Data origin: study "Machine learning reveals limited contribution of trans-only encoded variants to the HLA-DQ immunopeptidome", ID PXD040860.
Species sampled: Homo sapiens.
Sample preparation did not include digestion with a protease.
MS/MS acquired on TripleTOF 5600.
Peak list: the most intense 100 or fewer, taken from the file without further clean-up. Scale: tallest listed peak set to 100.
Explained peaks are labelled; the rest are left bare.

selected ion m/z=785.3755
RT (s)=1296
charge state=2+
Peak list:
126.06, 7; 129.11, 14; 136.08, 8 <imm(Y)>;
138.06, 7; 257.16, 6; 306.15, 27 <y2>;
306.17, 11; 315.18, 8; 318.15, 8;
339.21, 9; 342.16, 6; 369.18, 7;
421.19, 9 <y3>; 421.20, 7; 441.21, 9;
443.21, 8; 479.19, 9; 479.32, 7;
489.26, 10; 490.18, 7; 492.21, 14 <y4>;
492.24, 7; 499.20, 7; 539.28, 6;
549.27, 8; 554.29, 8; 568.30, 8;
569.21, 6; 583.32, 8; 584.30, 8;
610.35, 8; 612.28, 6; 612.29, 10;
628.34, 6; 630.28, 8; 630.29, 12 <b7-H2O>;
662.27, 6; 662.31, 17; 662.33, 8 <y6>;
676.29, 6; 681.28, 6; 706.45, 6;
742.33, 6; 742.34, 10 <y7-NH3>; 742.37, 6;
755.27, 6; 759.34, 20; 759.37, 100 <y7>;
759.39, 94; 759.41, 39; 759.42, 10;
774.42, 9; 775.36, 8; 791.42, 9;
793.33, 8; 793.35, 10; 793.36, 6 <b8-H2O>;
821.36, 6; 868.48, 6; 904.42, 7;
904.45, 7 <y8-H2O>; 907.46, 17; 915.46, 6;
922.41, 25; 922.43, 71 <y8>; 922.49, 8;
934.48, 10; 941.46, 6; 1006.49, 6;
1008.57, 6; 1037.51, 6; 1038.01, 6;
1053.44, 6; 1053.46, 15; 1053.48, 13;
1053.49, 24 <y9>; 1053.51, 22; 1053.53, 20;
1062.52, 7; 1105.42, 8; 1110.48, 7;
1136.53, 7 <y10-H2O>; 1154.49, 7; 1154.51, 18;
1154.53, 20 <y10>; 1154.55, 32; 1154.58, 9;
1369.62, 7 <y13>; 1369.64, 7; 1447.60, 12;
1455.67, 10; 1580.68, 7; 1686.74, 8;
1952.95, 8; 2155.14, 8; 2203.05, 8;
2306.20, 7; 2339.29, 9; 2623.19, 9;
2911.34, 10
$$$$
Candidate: LSGGTTMYPGIADRM
Probability: 99%
Chemical formula: C66H108N18O22S2; Error: +2.4 ppm; Share of listed intensity explained: 27%; Neutral mass: 1568.736 Da